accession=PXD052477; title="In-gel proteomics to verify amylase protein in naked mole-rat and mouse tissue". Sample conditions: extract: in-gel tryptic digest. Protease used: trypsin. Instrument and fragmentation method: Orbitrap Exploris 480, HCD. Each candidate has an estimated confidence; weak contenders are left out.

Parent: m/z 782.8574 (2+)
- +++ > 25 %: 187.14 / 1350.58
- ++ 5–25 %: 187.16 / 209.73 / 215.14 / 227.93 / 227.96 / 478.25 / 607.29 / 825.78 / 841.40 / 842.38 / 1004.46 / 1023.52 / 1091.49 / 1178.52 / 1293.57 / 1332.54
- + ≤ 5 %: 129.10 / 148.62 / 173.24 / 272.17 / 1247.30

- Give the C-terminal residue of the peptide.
  Lysine (K).

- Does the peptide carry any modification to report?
  Nope.

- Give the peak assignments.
  y4 (478.25); y5 +E (607.29); y7 +SF (841.40); y8 +Y (1004.46); y9 +S (1091.49); y10 +S (1178.52); y11 +D (1293.57); y12 +G (1350.58); b2 +TI (215.14); b3 +G (272.17); y1-H2O (129.10); y12-H2O (1332.54); a2 (187.14)

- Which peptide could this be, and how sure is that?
  TIGDSSYSFETTEK
Probability correct: 0.99
Not ruled out: -